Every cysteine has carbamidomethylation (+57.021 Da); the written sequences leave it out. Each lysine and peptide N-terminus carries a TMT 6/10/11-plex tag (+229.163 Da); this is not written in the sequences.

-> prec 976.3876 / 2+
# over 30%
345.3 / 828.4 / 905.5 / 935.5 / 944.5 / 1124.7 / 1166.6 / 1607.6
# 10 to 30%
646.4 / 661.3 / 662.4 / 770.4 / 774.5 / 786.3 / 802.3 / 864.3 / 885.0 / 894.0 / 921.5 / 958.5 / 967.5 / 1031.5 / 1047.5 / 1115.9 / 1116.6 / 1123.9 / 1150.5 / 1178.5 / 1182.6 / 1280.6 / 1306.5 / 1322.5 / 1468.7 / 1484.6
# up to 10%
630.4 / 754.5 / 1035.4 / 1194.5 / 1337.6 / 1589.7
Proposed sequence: DPGM[+15.9949]GAMGGMGGGM[+31.9898]GGGMF
Conf.: 25%
Not ruled out: DPGM[+15.9949]GAMGGM[+31.9898]GGGMGGGMF [5%]
Localization is not certain.
Observed mass: 1950.761 Da
Peak assignments (first sequence): 345.3 = b1+ | 646.4 = b4+ | 774.5 = b6+ | 802.3 = y9+ | 905.5 = b7+ | 944.5 = b8-H2O+ | 967.5 = prec-H2O++ | 1047.5 = y12+ | 1150.5 = b10+ | 1178.5 = y13+ | 1306.5 = y15+ | 1484.6 = b14+ | 1589.7 = y18-H2O+ | 1607.6 = y18+

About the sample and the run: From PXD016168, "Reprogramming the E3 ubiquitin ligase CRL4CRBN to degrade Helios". Sampled organism(s): Homo sapiens. Experimental condition: run type: fraction series; strain: Jurkat; material: cells; health: T-cell acute lymphoblastic leukemia cell line; time: 4 hours; tmt channels: vehicle (DMSO) x3, ALV1 1 µM, ALV2 1 µM; fraction: 12. Enzyme: trypsin. Acquisition details: instrument Orbitrap Fusion Lumos, fragmentation CID. Fragment masses are of low resolution, good to about 0.5 m/z.